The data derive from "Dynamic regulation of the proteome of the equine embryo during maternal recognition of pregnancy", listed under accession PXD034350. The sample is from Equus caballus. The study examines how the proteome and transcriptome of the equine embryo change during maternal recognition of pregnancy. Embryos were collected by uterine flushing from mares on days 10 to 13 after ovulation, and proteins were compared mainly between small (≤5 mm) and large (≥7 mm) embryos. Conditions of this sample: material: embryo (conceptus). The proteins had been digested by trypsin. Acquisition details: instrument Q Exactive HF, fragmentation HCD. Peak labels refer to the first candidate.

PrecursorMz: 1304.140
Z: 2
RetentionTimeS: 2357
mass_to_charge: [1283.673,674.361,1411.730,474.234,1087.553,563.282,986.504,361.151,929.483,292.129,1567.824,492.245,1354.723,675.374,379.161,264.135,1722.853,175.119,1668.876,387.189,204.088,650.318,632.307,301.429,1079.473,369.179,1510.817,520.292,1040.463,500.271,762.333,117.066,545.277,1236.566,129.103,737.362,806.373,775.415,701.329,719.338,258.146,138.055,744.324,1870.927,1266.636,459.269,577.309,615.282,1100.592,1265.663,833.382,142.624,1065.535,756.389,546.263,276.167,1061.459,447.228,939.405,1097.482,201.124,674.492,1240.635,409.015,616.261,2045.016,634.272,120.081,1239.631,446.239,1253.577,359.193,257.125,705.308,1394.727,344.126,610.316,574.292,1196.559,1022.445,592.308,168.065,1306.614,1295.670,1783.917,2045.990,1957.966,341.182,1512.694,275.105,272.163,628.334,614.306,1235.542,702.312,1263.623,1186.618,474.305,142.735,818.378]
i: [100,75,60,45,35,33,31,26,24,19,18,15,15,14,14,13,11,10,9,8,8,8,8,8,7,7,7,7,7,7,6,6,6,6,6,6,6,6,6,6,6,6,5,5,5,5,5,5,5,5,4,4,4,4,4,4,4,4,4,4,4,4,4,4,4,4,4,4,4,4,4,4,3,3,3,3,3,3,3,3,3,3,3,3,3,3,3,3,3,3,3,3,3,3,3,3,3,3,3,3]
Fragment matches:
| m/z | ion |
|---|---|
| 175.119 | y1 +R |
| 276.167 | y2 +T |
| 520.292 | y4 +PF |
| 577.309 | y5 +G |
| 674.361 | y6 +P |
| 775.415 | y7 +T |
| 929.483 | y9 +PG |
| 986.504 | y10 +G |
| 1087.553 | y11 +T |
| 1186.618 | y12 +V |
| 1283.673 | y13 +P |
| 1354.723 | y14 +A |
| 1411.730 | y15 +G |
| 1510.817 | y16 +V |
| 1567.824 | y17 +G |
| 1668.876 | y18 +T |
| 1783.917 | y19 +D |
| 1870.927 | y20 +S |
| 1957.966 | y21 +S |
| 2045.016 | y22 +S |
| 292.129 | b2 +[+57.0215]-SF |
| 379.161 | b3 +S |
| 492.245 | b4 +L |
| 563.282 | b5 +A |
| 650.318 | b6 +S |
| 939.405 | b9 +SSD |
| 1040.463 | b10 +T |
| 1097.482 | b11 +G |
| 1196.559 | b12 +V |
| 1253.577 | b13 +G |
| 1265.663 | y13-H2O |
| 1266.636 | y13-NH3 |
| 361.151 | b3-H2O |
| 474.234 | b4-H2O |
| 545.277 | b5-H2O |
| 632.307 | b6-H2O |
| 719.338 | b7-H2O |
| 806.373 | b8-H2O |
| 1022.445 | b10-H2O |
| 1079.473 | b11-H2O |
| 1235.542 | b13-H2O |
| 117.066 | a1 |
| 264.135 | a2 |
| 201.124 | int. SL |
| 258.146 | int. TGV |
| 359.193 | int. SLAS |
| 120.081 | Imm-F |
Possible peptides:
* [+57.0215]-SFSLASSSDTGVGAPVTGPGTPGPFTR | moderate
Neutral mass: 2606.265 Da